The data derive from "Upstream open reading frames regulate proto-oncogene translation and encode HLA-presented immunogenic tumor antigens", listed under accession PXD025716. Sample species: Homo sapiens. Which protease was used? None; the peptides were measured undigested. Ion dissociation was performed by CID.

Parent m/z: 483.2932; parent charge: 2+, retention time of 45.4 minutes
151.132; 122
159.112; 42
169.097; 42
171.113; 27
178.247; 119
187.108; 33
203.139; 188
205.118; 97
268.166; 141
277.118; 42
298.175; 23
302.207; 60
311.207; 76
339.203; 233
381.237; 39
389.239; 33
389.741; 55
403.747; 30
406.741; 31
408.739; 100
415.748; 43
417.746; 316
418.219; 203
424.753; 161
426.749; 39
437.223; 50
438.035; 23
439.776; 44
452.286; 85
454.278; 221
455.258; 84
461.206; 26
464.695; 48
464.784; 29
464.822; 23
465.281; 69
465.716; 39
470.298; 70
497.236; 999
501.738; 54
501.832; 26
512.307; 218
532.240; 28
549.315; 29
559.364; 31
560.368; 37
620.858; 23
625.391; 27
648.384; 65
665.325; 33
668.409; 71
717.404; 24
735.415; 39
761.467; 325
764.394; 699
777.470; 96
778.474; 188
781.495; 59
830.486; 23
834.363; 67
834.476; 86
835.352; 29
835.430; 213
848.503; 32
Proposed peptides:
1) SPLRPPSVL (confidence 99%)
Error: +1.3 ppm | Explained intensity: 19% | Bonds covered: 7 of 8 | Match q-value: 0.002 | From protein: Histone-lysine N-methyltransferase 2D (KMT2D, O14686) | Residues: 2608-2616 | Protein's organism: Homo sapiens | Observed mass: 964.572 Da | Residues the ladder does not order: none
Marked peaks:
512.307 → y5
668.409 → y6 +R
781.495 → y7 +L
439.776 → y8++ +P
298.175 → b3 +SPL
454.278 → b4 +R
648.384 → b6 +PP
735.415 → b7 +S
834.476 → b8 +V
417.746 → b8++
717.404 → b7-H2O
408.739 → b8-H2O++